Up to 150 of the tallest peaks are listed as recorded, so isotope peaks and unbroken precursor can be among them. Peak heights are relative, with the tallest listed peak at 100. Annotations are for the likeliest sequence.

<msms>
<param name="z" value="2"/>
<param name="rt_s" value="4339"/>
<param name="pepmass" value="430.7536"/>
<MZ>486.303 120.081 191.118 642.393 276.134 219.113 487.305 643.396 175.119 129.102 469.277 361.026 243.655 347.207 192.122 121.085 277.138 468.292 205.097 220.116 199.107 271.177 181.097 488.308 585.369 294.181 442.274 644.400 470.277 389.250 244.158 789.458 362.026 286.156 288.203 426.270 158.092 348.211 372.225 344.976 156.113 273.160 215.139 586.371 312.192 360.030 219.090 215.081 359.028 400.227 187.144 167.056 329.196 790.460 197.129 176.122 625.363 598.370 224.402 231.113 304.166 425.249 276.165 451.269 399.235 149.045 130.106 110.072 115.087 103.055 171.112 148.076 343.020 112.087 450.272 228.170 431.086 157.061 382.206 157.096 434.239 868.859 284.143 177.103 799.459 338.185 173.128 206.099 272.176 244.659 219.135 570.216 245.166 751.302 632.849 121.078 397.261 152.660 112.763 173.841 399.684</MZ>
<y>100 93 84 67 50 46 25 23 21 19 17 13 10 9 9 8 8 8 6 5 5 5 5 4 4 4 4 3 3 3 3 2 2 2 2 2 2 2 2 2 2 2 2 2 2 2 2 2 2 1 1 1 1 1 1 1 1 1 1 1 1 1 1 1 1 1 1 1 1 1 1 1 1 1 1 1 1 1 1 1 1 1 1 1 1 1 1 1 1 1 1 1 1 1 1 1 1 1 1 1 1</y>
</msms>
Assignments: 112.087 is Imm-R-NH3, 120.081 is Imm-F, 121.085 is Imm-F isotope, 129.102 is int. GV-CO, 130.106 is int. GV-CO isotope, 157.096 is int. GV, 158.092 is y1-NH3, 171.112 is int. PT-CO, 175.119 is y1, 176.122 is y1 isotope, 177.103 is int. FG-CO, 181.097 is int. PT-H2O, 187.144 is int. TI-CO, 191.118 is a2, 192.122 is a2 isotope, 197.129 is int. VP, 199.107 is int. PT, 205.097 is int. FG, 206.099 is int. FG isotope, 215.139 is int. TI, 219.113 is b2, 220.116 is b2 isotope, 243.655 is y4++, 244.158 is y4++ isotope, 244.659 is y4++ 2nd isotope, 271.177 is y2-NH3, 276.134 is b3, 277.138 is b3 isotope, 288.203 is y2, 294.181 is int. PTI-H2O, 304.166 is int. FGV, 312.192 is int. PTI, 372.225 is y3-NH3, 389.250 is y3, 468.292 is y4-H2O, 469.277 is y4-NH3, 470.277 is y4-NH3 isotope, 486.303 is y4, 487.305 is y4 isotope, 488.308 is y4 2nd isotope, 585.369 is y5, 586.371 is y5 isotope, 625.363 is y6-NH3, 642.393 is y6, 643.396 is y6 isotope, 644.400 is y6 2nd isotope, 789.458 is y7, 790.460 is y7 isotope
Best match: AFGVPTIR
How sure: 0.99
Could also be: none
Elemental formula: C40H65N11O10
Error: +1.2 ppm
Cleavages seen: 7 of 7
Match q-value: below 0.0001
Species: Chlamydomonas reinhardtii
Residues the ladder does not order: none

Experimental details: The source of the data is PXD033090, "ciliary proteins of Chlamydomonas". Source organism: Chlamydomonas reinhardtii. Experimental condition: strain: 21gr (CC-1690, mt+); genotype: wild type; material: cilia. The proteins were cleaved with trypsin. Instrument and fragmentation method: Q Exactive HF, HCD.